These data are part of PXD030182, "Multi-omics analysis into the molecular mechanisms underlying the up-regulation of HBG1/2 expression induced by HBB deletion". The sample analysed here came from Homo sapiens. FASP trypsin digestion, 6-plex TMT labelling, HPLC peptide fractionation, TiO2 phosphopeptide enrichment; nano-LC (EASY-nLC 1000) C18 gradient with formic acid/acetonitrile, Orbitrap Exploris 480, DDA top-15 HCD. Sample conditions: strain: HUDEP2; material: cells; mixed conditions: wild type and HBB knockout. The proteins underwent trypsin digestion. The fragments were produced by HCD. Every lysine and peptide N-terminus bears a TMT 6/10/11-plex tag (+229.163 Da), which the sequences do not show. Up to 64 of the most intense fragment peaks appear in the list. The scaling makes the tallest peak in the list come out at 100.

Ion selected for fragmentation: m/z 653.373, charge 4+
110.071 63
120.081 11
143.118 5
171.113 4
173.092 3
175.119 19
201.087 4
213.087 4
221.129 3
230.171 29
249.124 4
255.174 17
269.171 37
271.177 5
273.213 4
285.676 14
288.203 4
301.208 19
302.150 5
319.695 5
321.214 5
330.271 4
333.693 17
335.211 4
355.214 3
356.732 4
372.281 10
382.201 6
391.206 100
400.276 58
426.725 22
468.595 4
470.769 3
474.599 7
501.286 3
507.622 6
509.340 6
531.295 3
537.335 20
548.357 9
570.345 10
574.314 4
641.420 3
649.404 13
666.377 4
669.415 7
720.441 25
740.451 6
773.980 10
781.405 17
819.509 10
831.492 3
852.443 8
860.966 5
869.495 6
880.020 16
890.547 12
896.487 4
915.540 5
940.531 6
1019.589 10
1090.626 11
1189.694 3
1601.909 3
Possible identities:
1) AVHEDAPDKVAEAVATFLIR: 99%
Modifications: only the fixed ones
Calculated mass: 2609.4583 Da
Share of listed intensity explained: 89%
Cleavages seen: 18 of 19
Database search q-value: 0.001
From protein: Protein phosphatase methylesterase 1 (PPME1, Q9Y570)
Residues: 350-369
Taxon: Homo sapiens
Precursor neutral mass: 2609.463 Da
Residues whose order the peaks leave open: F17-L18
Assignments:
110.07 → imm(H)
120.08 → imm(F)
143.12 → int VA-CO
171.11 → int VA
173.09 → int AT
175.12 → y1
201.09 → int AE
213.09 → int PD
221.13 → int TF-CO
230.17 → intact tag
249.12 → int TF
269.17 → b3^2
271.18 → y2-NH3
273.21 → a1
288.20 → y2
301.21 → b1
333.69 → b4^2
372.28 → a2
382.20 → b5-H2O^2
391.21 → b5^2
400.28 → b2
426.73 → b6^2
474.60 → b9^3
507.62 → b10^3
509.34 → a3
531.30 → b11^3
537.34 → b3
548.36 → y4
570.35 → int PDK
574.31 → b12^3
649.40 → y5
666.38 → b4
669.42 → int PDKV
720.44 → y6
740.45 → int PDKVA
773.98 → y12^2
781.41 → b5
819.51 → y7
831.49 → y13^2
852.44 → b6
860.97 → b12^2
869.50 → int PDKVAE
880.02 → y14^2
890.55 → y8
896.49 → b13^2
915.54 → y15^2
1019.59 → y9
1090.63 → y10
1189.69 → y11